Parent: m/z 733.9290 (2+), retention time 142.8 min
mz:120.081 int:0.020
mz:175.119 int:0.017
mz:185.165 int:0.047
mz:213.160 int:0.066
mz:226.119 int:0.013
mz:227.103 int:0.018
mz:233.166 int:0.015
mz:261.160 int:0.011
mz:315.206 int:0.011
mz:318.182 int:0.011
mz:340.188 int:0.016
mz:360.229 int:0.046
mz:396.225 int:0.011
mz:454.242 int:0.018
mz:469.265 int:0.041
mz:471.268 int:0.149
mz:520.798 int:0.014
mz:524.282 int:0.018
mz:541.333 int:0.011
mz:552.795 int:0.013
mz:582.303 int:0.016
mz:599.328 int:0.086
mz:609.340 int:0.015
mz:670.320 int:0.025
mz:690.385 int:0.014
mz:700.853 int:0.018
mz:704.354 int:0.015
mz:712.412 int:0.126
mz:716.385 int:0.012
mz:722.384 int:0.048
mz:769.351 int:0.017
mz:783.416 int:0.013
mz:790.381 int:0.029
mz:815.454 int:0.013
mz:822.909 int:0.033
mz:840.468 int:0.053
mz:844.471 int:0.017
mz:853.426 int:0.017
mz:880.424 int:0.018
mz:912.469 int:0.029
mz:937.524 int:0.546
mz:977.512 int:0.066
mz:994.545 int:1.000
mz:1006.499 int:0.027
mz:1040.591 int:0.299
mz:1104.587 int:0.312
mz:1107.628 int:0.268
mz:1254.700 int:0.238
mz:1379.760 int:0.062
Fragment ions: 120.081 (immonium F), 175.119 (y1), 185.165 (a2), 213.160 (b2), 226.119 (int PQ), 233.166 (int FL-CO), 261.160 (int FL), 318.182 (int FLG), 360.229 (b3), 396.225 (int LGPQ), 454.242 (y4-NH3), 469.265 (y8²⁺), 471.268 (y4), 582.303 (y5-NH3), 599.328 (y5), 712.412 (y6), 840.468 (y7), 937.524 (y8), 977.512 (y9-NH3), 994.545 (y9), 1107.628 (y10), 1254.700 (y11)
Best match: LVFLGPQLQPAQR 0.99
Modified residues: none
Chemical formula: C68H111N19O17
Monoisotopic mass: 1465.8405 Da
Error: +2.0 ppm
Intensity explained: 72%
Backbone bonds with an ion: 9 of 12
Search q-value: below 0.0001
Organism: Toxoplasma gondii
Order not fixed by the main ion series: L1-V2, P10-Q12

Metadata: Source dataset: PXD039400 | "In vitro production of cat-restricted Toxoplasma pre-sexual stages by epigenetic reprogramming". Organisms in this study: Homo sapiens and Toxoplasma gondii RH. Infected human fibroblasts were lysed in cell lysis buffer. Proteins were stacked on a NuPAGE gel and digested in-gel with trypsin. NanoLC-MS/MS used a 200 cm µPAC column, a 360-min gradient and a Q Exactive HF. The sample: strain: RH AP2XII-1 mAID / AP2XI-2 mAID; material: infected human foreskin fibroblast cells; genotype: AP2XII-1 and AP2XI-2 conditional double knockdown (auxin-inducible degron); treatment: indole-3-acetic acid (AP2 depletion); time: 48 h; medium: DMEM with 10% fetal bovine serum. The peptides come from proteins digested with trypsin. Spectra from Q Exactive HF.